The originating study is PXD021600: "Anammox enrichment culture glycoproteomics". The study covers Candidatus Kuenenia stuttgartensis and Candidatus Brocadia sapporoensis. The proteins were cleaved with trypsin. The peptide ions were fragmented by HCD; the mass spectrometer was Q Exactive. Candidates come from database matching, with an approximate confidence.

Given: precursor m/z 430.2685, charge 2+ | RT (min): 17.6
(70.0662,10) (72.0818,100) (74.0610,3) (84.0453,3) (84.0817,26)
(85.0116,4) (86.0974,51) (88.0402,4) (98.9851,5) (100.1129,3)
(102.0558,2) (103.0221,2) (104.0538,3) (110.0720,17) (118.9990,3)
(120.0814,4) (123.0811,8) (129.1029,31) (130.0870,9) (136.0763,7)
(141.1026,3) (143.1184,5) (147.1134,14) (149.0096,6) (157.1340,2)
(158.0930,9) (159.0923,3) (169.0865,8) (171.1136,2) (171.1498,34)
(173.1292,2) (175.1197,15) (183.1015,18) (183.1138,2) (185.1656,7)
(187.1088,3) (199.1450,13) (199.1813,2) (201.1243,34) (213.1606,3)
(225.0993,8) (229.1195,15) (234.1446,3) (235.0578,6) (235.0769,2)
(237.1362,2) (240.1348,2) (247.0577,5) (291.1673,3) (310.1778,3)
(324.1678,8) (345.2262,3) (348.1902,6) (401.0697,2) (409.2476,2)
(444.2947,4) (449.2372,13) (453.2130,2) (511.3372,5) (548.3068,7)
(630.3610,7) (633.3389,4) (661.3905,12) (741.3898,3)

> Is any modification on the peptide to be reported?
Negative.

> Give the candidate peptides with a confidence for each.
VVLVTGGSK (prob. 0.99)

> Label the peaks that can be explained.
[(72.0818, "imm(V)"), (86.0974, "imm(L/I)"), (171.1498, "a2"), (201.1243, "int. VT"), (129.1029, "y1-H2O"), (84.0817, "imm(K-NH3)"), (147.1134, "y1"), (199.1450, "b2"), (449.2372, "y5"), (661.3905, "y7"), (130.0870, "y1-NH3"), (548.3068, "y6"), (185.1656, "int. VL-CO"), (348.1902, "y4"), (74.0610, "imm(T)"), (213.1606, "int. VL"), (291.1673, "y3"), (234.1446, "y2"), (173.1292, "int. VT-CO"), (183.1138, "int. VT-H2O")]

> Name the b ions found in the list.
b2.